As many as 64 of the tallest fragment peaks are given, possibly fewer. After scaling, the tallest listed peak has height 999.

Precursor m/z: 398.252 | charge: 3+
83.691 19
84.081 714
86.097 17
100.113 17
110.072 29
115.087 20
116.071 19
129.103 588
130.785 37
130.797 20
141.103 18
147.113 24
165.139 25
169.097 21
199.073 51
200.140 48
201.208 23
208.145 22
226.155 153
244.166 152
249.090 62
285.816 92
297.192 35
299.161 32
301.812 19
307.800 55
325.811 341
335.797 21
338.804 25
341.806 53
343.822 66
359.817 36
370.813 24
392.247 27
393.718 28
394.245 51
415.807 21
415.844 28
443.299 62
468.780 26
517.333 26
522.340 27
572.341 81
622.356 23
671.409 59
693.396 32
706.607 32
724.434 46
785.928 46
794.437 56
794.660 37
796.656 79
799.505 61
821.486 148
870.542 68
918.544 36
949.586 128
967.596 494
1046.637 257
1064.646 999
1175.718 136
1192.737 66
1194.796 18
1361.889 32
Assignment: KPPAKVEAKPK [very high, 99%]
Molecular formula: C55H97N15O14
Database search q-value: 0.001
Stretches of unproven order: none
Annotated peaks:
- y10, 1064.646
- imm(K-17), 84.081
- y1-18, 129.103
- y9, 967.596
- b10, 1046.637
- b2, 226.155
- y2, 244.166
- b8, 821.486
- b9, 949.586
- y5, 572.341
- y8, 870.542
- precursor, 1192.737
- y4, 443.299
- y7, 799.505
- y6, 671.409
- b4, 394.245
- internal-AK, 200.140
- internal-PAK, 297.192
- precursor-18^3+, 392.247
- b5, 522.340
- y1, 147.113
- internal-PPAKVE, 622.356
- b2-18, 208.145
- internal-PA, 169.097
- internal-PA-28, 141.103

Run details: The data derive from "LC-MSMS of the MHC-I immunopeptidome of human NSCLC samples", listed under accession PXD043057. Sample species: Homo sapiens. Sample conditions: material: lung tumor tissue; clinical group: non-small cell lung carcinoma; extract: MHC class I immunoprecipitation (W6/32), eluted peptides. Protease digestion: not performed. Spectra were acquired on orbitrap.